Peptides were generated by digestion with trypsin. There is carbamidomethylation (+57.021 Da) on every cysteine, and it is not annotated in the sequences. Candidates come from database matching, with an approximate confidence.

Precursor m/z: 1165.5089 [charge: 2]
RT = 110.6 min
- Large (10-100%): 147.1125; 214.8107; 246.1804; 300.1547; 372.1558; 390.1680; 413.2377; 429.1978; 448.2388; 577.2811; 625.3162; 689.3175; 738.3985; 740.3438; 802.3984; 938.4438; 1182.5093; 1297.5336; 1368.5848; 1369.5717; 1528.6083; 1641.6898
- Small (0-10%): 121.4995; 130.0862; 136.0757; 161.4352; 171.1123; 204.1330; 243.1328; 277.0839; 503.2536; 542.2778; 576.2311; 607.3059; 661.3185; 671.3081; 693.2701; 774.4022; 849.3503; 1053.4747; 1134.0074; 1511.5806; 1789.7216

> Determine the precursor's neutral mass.
Using (m/z − 1.00728) × 2, the mass is 2329.003 Da.

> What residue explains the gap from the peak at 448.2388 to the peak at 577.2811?
A residue mass of 129.0426, that of glutamate (E), matches the observed gap of 129.0423.

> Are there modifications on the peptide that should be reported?
Yes, the peptide bears oxidation on M6.

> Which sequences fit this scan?
LGELEM[Oxidation]ICADEDPTYESDVK (0.99)

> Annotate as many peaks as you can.
- y(1)-NH3, 130.0862
- immonium Y, 136.0757
- y(1), 147.1125
- b(2), 171.1123
- int(EL), 243.1328
- y(2), 246.1804
- int(EM[Oxidation]), 277.0839
- b(3), 300.1547
- int(LEM[Oxidation]-H2O), 372.1558
- int(LEM[Oxidation]), 390.1680
- b(4), 413.2377
- int(GELE), 429.1978
- y(4), 448.2388
- int(LEM[Oxidation]I), 503.2536
- b(5), 542.2778
- y(5), 577.2811
- b(6)-CH4SO, 625.3162
- a(6), 661.3185
- b(6)-H2O, 671.3081
- b(6), 689.3175
- int(PTYESD), 693.2701
- b(7)-CH4SO, 738.3985
- y(6), 740.3438
- a(7), 774.4022
- b(7), 802.3984
- y(8), 938.4438
- y(9), 1053.4747
- y(10), 1182.5093
- y(11), 1297.5336
- y(12), 1368.5848
- y(13)-NH3, 1511.5806
- y(13), 1528.6083
- y(14), 1641.6898

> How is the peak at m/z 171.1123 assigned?
The peak at m/z 171.1123 comes from b(2), that is, the first 2 residues (LG), charge 1+.

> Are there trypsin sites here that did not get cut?
No, none.

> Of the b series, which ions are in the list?
b2, b3, b4, b5, b6 and b7.